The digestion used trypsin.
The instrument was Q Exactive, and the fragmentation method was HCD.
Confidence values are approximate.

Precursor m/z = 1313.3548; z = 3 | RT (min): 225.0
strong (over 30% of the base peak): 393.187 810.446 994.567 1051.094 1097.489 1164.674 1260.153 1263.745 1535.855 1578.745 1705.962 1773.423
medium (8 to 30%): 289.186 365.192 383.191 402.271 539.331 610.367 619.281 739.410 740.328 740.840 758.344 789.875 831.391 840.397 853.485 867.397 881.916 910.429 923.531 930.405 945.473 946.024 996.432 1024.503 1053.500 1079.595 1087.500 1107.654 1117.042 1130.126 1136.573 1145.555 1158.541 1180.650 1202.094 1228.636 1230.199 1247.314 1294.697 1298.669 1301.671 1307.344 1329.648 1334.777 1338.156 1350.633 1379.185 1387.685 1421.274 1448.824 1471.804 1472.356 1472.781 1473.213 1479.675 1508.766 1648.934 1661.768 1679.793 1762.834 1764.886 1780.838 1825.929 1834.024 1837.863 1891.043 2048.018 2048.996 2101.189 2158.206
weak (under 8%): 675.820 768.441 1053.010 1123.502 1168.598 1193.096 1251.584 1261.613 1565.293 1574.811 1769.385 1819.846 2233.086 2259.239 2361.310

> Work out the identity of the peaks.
[(289.186, "y3"), (402.271, "y4"), (539.331, "y5"), (610.367, "y6"), (739.410, "y7"), (810.446, "y8"), (923.531, "y9"), (994.567, "y10"), (1107.654, "y11"), (1164.674, "y12"), (1263.745, "y13"), (1334.777, "y14"), (1448.824, "y15"), (1535.855, "y16"), (1648.934, "y17"), (1705.962, "y18"), (853.485, "y18(2+)"), (1834.024, "y19"), (1891.043, "y20"), (946.024, "y20(2+)"), (2101.189, "y22"), (1051.094, "y22(2+)"), (2158.206, "y23"), (1079.595, "y23(2+)"), (2259.239, "y24"), (1130.126, "y24(2+)"), (1180.650, "y25(2+)"), (1294.697, "y27(2+)"), (1421.274, "y30(2+)"), (1471.804, "y31(2+)"), (1773.423, "y36(2+)"), (1247.314, "y38(3+)"), (393.187, "b4"), (619.281, "b6"), (867.397, "b8"), (996.432, "b9"), (1097.489, "b10"), (1350.633, "b13"), (675.820, "b13(2+)"), (1479.675, "b14"), (1578.745, "b15"), (789.875, "b15(2+)"), (1679.793, "b16"), (840.397, "b16(2+)"), (1780.838, "b17"), (1837.863, "b18"), (2048.018, "b20"), (1024.503, "b20(2+)"), (1053.010, "b21(2+)"), (2233.086, "b22"), (1117.042, "b22(2+)"), (1145.555, "b23(2+)"), (1202.094, "b24(2+)"), (1338.156, "b27(2+)"), (1387.685, "b28(2+)"), (1661.768, "b16-H2O"), (831.391, "b16-H2O(2+)"), (1762.834, "b17-H2O"), (881.916, "b17-H2O(2+)"), (1819.846, "b18-H2O"), (910.429, "b18-H2O(2+)"), (1193.096, "b24-H2O(2+)"), (1329.648, "b27-NH3(2+)"), (1379.185, "b28-NH3(2+)"), (365.192, "a4"), (1307.344, "p-H2O(3+)"), (383.191, "int PGVE")]

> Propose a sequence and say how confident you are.
TPGHPETFETPGVEVTTGPLGQGISNAVGLAIAEAHLAAK
Assignment confidence: 0.99